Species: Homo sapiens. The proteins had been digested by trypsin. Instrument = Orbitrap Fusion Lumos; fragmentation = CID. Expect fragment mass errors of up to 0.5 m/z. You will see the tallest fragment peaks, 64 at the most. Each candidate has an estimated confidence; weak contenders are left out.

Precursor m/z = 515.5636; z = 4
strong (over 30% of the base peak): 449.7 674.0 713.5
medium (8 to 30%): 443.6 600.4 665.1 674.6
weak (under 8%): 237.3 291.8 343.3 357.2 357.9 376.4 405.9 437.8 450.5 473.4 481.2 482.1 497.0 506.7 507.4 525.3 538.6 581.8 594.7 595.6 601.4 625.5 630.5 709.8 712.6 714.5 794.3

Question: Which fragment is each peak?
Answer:
473.4	y(2)
237.3	y(2)++
625.5	y(9)++
674.0	y(10)++
600.4	b(4)
713.5	b(5)
665.1	y(10)-H2O++
443.6	y(10)-H2O+++
449.7	b(7)++ or y(10)+++
601.4	b(4) M+1
714.5	b(5) M+1

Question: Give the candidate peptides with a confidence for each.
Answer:
#1 (tmt)-LISGLPSLNHPVEPK(tmt) (99%)

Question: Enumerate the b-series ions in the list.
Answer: b4 and b5.

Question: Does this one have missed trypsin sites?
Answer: Zero.

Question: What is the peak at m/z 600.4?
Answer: The ion observed at m/z 600.4 is b(4). It represents the first 4 residues (LISG), charge 1+.

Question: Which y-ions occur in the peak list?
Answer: y2, y9 and y10.